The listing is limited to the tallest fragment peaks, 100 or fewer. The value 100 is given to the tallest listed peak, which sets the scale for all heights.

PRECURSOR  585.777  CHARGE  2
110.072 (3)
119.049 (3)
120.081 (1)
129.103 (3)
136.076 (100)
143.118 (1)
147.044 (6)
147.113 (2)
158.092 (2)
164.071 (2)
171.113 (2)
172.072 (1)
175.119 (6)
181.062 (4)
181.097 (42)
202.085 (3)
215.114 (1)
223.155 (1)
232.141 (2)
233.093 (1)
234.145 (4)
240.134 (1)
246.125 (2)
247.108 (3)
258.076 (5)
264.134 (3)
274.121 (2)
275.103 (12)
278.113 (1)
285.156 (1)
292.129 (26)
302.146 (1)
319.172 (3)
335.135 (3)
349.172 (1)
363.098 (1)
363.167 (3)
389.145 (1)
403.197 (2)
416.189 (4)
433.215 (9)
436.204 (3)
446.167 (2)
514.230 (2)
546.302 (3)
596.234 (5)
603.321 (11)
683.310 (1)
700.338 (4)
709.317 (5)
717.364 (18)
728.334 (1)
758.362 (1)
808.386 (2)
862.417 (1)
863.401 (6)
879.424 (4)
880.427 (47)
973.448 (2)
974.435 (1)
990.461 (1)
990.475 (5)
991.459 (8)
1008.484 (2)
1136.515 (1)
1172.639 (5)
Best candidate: YQAVLC[+57.0215]SDSK
Probability correct: 99%
PTMs: carbamidomethylation on C6
Matched intensity: 43%
Bond coverage: 8 of 9
Measured neutral mass: 1169.539 Da
Residues the ladder does not order: Y1-Q2
Identified fragments: 129.103 y1-H2O | 136.076 imm Y | 143.118 internal-AV-CO | 147.113 y1 | 171.113 internal-AV | 234.145 y2 | 264.134 a2 | 274.121 b2-H2O | 275.103 b2-NH3 | 292.129 b2 | 349.172 y3 | 363.098 internal-C[+57.0215]SD | 363.167 b3 | 436.204 y4 | 596.234 y5 | 709.317 y6 | 808.386 y7 | 879.424 y8 | 990.461 y9-NH3

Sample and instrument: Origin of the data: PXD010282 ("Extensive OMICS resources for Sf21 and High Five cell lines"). Organisms in this study: Spodoptera frugiperda and Trichoplusia ni. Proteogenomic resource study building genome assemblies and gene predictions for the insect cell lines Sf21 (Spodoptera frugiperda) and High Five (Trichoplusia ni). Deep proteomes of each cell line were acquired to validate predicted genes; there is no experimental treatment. Recorded for this sample: strain: Sf21; material: cells; extract: tryptic peptides, high pH reversed-phase prefractionated; method: MaxQuant Andromeda peak list, HCD FTMS. Protease for the digest: trypsin. Note that fragments of known charge are reported as if singly charged.